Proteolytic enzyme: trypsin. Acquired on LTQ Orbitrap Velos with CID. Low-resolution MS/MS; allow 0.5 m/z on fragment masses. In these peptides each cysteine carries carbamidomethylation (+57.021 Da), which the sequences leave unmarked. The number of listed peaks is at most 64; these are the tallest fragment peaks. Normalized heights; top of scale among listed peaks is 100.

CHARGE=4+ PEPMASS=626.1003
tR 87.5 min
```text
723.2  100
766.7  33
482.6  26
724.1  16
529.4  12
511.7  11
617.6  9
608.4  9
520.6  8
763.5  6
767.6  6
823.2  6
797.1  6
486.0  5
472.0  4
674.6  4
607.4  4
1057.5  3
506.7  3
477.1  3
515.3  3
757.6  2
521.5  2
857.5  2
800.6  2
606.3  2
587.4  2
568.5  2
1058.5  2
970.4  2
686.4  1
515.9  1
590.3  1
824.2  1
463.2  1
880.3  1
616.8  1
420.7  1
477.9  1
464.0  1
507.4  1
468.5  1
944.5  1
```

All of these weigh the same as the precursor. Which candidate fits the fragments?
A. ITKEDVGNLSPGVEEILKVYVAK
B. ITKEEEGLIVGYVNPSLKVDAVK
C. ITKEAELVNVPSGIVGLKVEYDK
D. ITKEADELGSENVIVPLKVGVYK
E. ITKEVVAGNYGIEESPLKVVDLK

A = ITKEDVGNLSPGVEEILKVYVAK. b and y ions matched to peaks: 18 for A, 5 for B, 5 for C, 6 for D and 5 for E.

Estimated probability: 0.99
Peaks accounted for: 482.6 y13+++; 486.0 b9++; 511.7 y14+++; 529.4 b10++; 723.2 y13++; 766.7 y14++; 823.2 y15++; 857.5 b8; 1057.5 b10; 1058.5 b10 isotope